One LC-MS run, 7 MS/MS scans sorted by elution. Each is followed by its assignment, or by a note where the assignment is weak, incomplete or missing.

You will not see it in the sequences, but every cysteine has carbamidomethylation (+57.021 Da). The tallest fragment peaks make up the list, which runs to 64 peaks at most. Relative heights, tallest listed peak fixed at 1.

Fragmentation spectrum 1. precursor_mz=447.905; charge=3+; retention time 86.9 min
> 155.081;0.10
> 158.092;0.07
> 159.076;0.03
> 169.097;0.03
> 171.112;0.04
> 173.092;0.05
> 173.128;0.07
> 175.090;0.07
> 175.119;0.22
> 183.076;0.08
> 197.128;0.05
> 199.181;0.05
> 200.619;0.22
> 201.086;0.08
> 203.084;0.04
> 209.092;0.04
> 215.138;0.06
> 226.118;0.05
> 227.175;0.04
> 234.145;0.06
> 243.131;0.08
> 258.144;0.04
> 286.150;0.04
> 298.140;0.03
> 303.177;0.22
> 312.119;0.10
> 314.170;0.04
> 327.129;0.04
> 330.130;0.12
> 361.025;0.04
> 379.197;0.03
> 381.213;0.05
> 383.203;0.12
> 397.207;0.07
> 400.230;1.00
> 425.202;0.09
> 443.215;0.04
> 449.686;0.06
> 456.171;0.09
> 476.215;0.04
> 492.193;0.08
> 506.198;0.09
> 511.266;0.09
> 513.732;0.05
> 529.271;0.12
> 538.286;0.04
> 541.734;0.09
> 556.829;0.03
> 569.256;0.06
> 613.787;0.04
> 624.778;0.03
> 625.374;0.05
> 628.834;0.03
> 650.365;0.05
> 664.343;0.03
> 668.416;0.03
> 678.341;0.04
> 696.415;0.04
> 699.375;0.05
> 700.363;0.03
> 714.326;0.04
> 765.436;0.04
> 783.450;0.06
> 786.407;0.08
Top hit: EAEILSGLEPGAR, probability 99%
PTMs: none | Monoisotopic mass: 1340.6936 Da | Backbone bonds with an ion: 9 of 12 | Neutral mass: 1340.693 Da | Stretches of unproven order: E1-A2, G7-L8, G11-A12
Identified fragments: 175.119 y1; 303.177 y3; 400.230 y4; 200.619 y4²⁺; 529.271 y5; 699.375 y7; 786.407 y8; 381.213 y11³⁺; 201.086 b2; 330.130 b3; 443.215 b4; 158.092 y1-NH3; 286.150 y3-NH3; 383.203 y4-NH3; 511.266 y5-H2O; 183.076 b2-H2O; 312.119 b3-H2O; 425.202 b4-H2O; 538.286 b5-H2O; 173.092 a2; 155.081 int. PG; 171.112 int. GL; 199.181 int. IL-CO; 215.138 int. EI-CO; 226.118 int. PGA; 227.175 int. IL; 243.131 int. EI; 258.144 int. LSG; 314.170 int. AEI; 397.207 int. GLEP

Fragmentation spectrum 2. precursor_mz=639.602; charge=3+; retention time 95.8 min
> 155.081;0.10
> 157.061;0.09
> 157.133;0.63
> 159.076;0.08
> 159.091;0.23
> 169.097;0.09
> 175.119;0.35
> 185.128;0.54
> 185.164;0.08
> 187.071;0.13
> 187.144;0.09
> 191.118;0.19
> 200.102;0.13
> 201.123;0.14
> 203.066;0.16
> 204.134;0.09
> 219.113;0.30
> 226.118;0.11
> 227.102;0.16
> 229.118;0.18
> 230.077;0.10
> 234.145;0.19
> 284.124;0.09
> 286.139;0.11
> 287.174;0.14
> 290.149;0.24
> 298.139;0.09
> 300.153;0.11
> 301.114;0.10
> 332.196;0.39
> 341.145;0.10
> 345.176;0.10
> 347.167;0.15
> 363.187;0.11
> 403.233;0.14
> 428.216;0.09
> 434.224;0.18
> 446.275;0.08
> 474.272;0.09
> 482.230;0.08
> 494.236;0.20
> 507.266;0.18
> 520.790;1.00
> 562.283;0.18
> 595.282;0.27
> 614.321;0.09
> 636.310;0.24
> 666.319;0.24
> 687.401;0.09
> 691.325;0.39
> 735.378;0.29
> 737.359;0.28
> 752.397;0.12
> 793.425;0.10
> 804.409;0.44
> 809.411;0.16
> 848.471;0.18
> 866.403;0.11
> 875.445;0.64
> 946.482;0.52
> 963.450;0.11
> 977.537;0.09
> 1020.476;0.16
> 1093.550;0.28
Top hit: SDETDWYGPEAATFGDR, probability 99%
PTMs: none | Monoisotopic mass: 1915.7861 Da | Backbone bonds with an ion: 11 of 16 | Neutral mass: 1915.784 Da | Stretches of unproven order: S1-D2, E3-Y7
Identified fragments: 175.119 y1; 290.149 y2; 347.167 y3; 494.236 y4; 595.282 y5; 666.319 y6; 737.359 y7; 866.403 y8; 963.450 y9; 482.230 y9²⁺; 1020.476 y10; 203.066 b2; 284.124 int. GPE; 298.139 int. PEA; 159.091 imm W
Likely co-fragmented peptide: ALFAALEQAESK, charge 2, m/z 639.34; its peaks: 185.128 b2; 234.145 y2; 332.196 b3; 363.187 y3; 403.233 b4; 434.224 y4; 474.272 b5; 562.283 y5; 691.325 y6; 804.409 y7; 875.445 y8; 946.482 y9; 1093.550 y10

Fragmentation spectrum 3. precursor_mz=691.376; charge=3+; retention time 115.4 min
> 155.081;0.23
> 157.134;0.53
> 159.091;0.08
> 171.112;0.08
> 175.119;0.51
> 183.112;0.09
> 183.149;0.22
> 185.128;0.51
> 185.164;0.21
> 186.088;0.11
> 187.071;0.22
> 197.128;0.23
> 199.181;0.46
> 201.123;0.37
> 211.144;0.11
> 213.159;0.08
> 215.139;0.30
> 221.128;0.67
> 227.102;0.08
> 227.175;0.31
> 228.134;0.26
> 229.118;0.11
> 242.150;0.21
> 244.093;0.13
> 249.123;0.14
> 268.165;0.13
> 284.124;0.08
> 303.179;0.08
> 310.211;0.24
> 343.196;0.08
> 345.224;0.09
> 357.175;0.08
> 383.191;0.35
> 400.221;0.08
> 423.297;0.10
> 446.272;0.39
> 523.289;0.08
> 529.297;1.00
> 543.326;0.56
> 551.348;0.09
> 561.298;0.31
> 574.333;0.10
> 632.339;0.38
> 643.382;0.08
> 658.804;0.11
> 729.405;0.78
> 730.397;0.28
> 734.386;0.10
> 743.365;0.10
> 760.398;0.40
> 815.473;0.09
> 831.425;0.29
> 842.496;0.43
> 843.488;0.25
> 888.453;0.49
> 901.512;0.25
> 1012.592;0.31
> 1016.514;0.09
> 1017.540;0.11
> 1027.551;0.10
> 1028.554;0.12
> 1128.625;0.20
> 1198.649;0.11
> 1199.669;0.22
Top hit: LLLTLAGLTCQGAQADTAVR, probability 99%
PTMs: only the fixed ones | Monoisotopic mass: 2071.1096 Da | Backbone bonds with an ion: 10 of 19 | Neutral mass: 2071.106 Da | Stretches of unproven order: L3-C10, A18-V19
Identified fragments: 175.119 y1; 345.224 y3; 446.272 y4; 561.298 y5; 632.339 y6; 760.398 y7; 831.425 y8; 888.453 y9; 1016.514 y10; 227.175 b2; 743.365 y7-NH3; 423.297 b4-H2O; 199.181 a2; 343.196 int. TLAG
Likely co-fragmented peptide: LAGEGLIWPLASR, charge 2, m/z 691.89; its peaks: 185.128 b2; 242.150 b3; 543.326 y5; 729.405 y6; 1012.592 y9; 1198.649 y11

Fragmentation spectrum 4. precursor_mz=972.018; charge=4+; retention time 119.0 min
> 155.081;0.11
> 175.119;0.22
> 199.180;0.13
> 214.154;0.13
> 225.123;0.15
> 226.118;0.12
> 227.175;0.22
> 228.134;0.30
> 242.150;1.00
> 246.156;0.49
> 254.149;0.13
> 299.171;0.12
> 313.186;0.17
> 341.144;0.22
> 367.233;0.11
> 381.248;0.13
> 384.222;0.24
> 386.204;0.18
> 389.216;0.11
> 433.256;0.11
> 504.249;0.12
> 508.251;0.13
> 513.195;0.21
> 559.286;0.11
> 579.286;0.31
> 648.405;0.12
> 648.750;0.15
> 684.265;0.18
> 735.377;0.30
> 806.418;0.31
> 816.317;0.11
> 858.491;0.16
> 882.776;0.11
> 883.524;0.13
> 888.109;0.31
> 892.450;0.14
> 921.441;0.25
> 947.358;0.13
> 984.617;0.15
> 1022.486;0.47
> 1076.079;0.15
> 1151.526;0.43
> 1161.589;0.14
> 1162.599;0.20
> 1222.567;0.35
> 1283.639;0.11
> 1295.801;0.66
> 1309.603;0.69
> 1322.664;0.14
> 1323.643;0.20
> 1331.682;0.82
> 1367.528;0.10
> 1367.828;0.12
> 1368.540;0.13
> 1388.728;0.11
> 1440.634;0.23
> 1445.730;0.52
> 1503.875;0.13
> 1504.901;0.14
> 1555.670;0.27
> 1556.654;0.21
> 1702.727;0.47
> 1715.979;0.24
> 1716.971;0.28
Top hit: LLASLQVSAVQIPGADGDMTAMPDHAPTITTLRPGVLK, probability 60%
Neutral mass: 3884.043 Da
Identified fragments: 984.617 y9; 1295.801 y12; 648.405 y12²⁺; 1715.979 y16; 858.491 y16²⁺; 1161.589 y22²⁺; 888.109 y26³⁺; 227.175 b2; 883.524 b9; 1322.664 y26-H2O²⁺; 367.233 b4-H2O; 199.180 a2; 226.118 int. PGA; 254.149 int. PGV; 299.171 int. AVQ; 341.144 int. PGAD; 386.204 int. QVSA; 513.195 int. PGADGD; 1716.971 y16 iso1

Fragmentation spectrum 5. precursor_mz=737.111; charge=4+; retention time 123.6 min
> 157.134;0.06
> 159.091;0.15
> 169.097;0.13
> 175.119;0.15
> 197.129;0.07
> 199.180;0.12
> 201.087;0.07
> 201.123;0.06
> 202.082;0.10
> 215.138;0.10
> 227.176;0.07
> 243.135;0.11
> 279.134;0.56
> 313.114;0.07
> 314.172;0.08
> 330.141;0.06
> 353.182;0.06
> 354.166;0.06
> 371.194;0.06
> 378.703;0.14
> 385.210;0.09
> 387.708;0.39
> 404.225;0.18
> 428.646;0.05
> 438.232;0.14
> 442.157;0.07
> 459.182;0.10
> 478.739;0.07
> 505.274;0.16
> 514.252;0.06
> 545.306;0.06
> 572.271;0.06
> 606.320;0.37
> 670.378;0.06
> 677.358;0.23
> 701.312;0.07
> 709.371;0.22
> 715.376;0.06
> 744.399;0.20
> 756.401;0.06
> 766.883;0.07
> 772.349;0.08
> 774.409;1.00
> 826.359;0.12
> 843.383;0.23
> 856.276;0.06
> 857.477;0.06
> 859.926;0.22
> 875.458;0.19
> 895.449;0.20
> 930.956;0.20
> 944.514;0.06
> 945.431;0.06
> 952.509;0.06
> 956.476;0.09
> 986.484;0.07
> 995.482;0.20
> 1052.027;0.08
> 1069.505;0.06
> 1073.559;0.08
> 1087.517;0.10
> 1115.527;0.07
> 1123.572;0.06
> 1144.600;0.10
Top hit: SNQELEAAIEAAWDARDSITPATTGATR, probability 99%
PTMs: none | Monoisotopic mass: 2944.4163 Da | Backbone bonds with an ion: 20 of 27 | Neutral mass: 2944.415 Da | Stretches of unproven order: S1-N2, A15-I19, G25-T27
Identified fragments: 175.119 y1; 404.225 y4; 505.274 y5; 606.320 y6; 677.358 y7; 774.409 y8; 387.708 y8²⁺; 875.458 y9; 438.232 y9²⁺; 709.371 y14²⁺; 766.883 y15²⁺; 859.926 y16²⁺; 895.449 y17²⁺; 930.956 y18²⁺; 995.482 y19²⁺; 1052.027 y20²⁺; 202.082 b2; 330.141 b3; 459.182 b4; 572.271 b5; 701.312 b6; 772.349 b7; 843.383 b8; 956.476 b9; 756.401 y8-H2O; 378.703 y8-H2O²⁺; 986.484 y19-H2O²⁺; 313.114 b3-NH3; 442.157 b4-NH3; 826.359 b8-NH3; 169.097 int. PA; 197.129 int. IT-H2O; 201.087 int. EA; 201.123 int. SI; 215.138 int. IT; 243.135 int. EL; 314.172 int. LEA; 353.182 int. QEL-H2O; 371.194 int. QEL; 385.210 int. LEAA; 159.091 imm W

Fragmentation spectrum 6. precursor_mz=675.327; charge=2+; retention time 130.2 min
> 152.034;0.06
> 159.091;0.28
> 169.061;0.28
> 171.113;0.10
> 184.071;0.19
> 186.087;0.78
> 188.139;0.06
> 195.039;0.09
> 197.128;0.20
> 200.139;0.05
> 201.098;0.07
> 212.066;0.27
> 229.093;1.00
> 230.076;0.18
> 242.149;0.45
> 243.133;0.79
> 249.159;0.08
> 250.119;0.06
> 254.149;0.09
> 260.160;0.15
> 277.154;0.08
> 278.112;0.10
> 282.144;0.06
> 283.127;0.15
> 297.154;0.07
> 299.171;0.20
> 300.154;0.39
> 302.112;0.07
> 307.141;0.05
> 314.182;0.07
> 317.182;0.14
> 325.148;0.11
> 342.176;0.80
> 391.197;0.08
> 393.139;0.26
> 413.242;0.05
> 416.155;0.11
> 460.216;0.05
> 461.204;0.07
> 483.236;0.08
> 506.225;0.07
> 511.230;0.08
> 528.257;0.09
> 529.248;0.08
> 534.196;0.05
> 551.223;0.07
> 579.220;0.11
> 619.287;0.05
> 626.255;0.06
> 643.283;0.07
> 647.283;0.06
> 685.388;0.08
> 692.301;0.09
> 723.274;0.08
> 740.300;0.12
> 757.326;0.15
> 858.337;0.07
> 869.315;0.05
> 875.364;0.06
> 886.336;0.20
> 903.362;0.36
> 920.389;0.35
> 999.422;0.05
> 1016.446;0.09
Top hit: NNLWDNYLGQL, probability 99%
PTMs: none | Monoisotopic mass: 1348.6412 Da | Backbone bonds with an ion: 8 of 10 | Neutral mass: 1348.639 Da | Stretches of unproven order: Q10-L11
Identified fragments: 260.160 y2; 317.182 y3; 229.093 b2; 342.176 b3; 528.257 b4; 643.283 b5; 757.326 b6; 920.389 b7; 242.149 y2-H2O; 243.133 y2-NH3; 299.171 y3-H2O; 300.154 y3-NH3; 413.242 y4-NH3; 212.066 b2-NH3; 325.148 b3-NH3; 511.230 b4-NH3; 626.255 b5-NH3; 740.300 b6-NH3; 903.362 b7-NH3; 1016.446 b8-NH3; 201.098 a2; 314.182 a3; 171.113 int. LG; 186.087 int. GQ; 230.076 int. DN; 249.159 int. YL-CO; 250.119 int. NY-CO; 277.154 int. YL; 278.112 int. NY; 302.112 int. WD; 391.197 int. NYL; 393.139 int. DNY; 416.155 int. WDN; 506.225 int. DNYL; 579.220 int. WDNY; 159.091 imm W

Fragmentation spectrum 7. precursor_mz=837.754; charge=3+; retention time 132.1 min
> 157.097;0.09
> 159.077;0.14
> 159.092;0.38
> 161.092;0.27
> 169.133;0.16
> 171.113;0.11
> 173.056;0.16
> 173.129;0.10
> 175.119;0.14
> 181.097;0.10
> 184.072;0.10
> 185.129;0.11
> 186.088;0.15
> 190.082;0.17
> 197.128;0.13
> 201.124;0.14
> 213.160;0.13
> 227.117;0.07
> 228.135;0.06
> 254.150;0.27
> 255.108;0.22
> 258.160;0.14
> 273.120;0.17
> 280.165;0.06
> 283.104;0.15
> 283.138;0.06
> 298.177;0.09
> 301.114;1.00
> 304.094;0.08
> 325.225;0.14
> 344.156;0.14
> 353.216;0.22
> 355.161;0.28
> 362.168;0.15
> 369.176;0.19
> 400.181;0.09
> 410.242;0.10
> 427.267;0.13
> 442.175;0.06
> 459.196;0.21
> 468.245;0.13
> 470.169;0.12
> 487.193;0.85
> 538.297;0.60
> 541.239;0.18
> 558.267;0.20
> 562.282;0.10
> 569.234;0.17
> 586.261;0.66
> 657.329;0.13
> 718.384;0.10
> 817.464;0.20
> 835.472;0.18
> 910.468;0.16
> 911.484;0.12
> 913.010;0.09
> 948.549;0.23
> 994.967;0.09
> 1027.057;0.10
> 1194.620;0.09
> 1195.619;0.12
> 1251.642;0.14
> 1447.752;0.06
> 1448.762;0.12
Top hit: DGQWVPVGVGQPTVLMDGLTVGGSAA, probability 90%
PTMs: none | Monoisotopic mass: 2510.2475 Da | Backbone bonds with an ion: 7 of 25 | Neutral mass: 2510.240 Da | Stretches of unproven order: D1-G2, P6-L19, T20-V21, G22-S24
Identified fragments: 161.092 y2; 362.168 y5; 562.282 y7; 173.056 b2; 301.114 b3; 487.193 b4; 586.261 b5; 344.156 y5-H2O; 283.104 b3-H2O; 470.169 b4-NH3; 569.234 b5-NH3; 273.120 a3; 459.196 a4; 558.267 a5; 254.150 int. PVG; 280.165 int. PTV-H2O; 283.138 int. GQP; 298.177 int. PTV; 304.094 int. MDG; 353.216 int. VPVG; 410.242 int. PVGVG; 538.297 int. PVGVGQ; 657.329 int. PTVLMD; 159.092 imm W

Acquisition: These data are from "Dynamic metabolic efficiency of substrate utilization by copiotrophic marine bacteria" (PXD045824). Organisms in this study: Alteromonas macleodii and Ruegeria pomeroyi DSS-3. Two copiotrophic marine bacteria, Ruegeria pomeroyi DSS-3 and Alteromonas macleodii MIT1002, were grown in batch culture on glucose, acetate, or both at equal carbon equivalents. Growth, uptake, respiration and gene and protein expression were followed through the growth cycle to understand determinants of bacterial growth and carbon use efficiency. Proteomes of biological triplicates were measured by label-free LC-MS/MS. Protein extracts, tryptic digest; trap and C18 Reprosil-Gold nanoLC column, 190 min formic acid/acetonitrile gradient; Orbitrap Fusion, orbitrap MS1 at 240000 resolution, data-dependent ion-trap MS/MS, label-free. Experimental condition: strain: DSS-3; material: cells; medium: acetate. Enzyme used for proteolysis: trypsin. Source instrument: Orbitrap Fusion.